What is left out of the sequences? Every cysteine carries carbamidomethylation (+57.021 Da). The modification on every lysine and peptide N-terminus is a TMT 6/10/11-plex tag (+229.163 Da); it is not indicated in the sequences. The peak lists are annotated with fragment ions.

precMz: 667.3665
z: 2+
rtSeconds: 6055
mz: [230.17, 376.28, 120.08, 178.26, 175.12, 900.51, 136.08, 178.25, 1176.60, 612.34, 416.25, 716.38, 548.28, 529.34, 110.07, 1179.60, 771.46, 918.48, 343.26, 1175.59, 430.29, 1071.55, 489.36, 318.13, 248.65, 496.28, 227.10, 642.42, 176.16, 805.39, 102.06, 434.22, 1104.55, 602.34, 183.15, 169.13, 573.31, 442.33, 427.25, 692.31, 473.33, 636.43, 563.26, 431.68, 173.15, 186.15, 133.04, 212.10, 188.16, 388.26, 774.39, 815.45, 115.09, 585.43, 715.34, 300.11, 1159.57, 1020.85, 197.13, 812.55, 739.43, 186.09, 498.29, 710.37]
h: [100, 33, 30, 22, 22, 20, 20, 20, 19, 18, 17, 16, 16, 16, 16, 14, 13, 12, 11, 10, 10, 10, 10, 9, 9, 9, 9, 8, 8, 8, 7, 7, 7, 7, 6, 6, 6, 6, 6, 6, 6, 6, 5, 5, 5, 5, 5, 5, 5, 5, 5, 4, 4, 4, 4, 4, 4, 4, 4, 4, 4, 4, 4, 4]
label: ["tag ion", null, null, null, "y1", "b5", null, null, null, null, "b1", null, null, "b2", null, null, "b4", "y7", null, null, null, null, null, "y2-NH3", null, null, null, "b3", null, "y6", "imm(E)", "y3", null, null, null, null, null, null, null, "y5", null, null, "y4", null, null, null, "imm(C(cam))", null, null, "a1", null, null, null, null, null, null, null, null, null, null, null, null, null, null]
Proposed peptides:
* WLLEEVCR 99%
Mods: only the fixed ones | Elemental formula: C57[13C]4H97N14[15N]O16S | Monoisotopic mass: 1332.7063 Da | Precursor error: +9.1 ppm | Share of listed intensity explained: 37% | Backbone bonds with an ion: 6 of 7 | Source protein: Diguanylate cyclase/phosphodiesterase with PAS/PAC sensor(S) (Dhaf_4544, B8FWP7) | Order not shown by the fragments: V6-C7

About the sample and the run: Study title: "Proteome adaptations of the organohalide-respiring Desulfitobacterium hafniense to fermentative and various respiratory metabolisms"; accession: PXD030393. The sample was sourced from Desulfitobacterium hafniense DCB-2. Sample conditions: strain: DCB-2; material: cells; extract: OFF-Gel peptide fraction; fraction: 02. The protease used was trypsin. Acquisition: HCD on Orbitrap Fusion Lumos.